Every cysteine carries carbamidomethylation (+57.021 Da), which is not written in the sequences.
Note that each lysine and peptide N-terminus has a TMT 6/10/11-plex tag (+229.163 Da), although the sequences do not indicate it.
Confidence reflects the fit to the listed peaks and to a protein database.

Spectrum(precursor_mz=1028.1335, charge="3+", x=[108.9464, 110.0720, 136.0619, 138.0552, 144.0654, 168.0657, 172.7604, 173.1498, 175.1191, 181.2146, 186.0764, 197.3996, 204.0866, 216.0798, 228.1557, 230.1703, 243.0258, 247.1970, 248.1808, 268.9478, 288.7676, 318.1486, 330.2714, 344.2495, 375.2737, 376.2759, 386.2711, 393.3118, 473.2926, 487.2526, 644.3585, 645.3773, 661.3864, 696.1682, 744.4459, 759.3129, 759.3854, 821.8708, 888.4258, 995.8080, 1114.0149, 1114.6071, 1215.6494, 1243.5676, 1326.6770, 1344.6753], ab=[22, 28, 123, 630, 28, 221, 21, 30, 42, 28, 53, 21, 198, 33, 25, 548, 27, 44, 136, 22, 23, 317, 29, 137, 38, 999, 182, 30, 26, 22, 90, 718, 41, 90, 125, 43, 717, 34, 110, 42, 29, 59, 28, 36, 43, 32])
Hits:
  REEDEPEERS[Phospho]GDETPGSEVPGDK (prob. 65%)
  REEDEPEERSGDET[Phospho]PGSEVPGDK (prob. 30%)
Too few site-determining ions to place the modification firmly.
Measured neutral mass: 3081.379 Da
Assigned peaks under the best match:
mz,ion
230.17,cleaved tag
376.28,y1
386.27,b1
473.29,y2-H2O
644.36,b3
645.38,y4
744.45,y5
759.39,b4
888.43,b5
1114.61,y9
1215.65,y10
1243.57,b8
1326.68,y11-H2O
1344.68,y11

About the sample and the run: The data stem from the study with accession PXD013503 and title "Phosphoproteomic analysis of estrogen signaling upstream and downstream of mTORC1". The sample under study is from Homo sapiens. Sample conditions: strain: MCF-7; material: cells; mixed conditions: estrogen; estrogen plus rapamycin. Instrument = Q Exactive.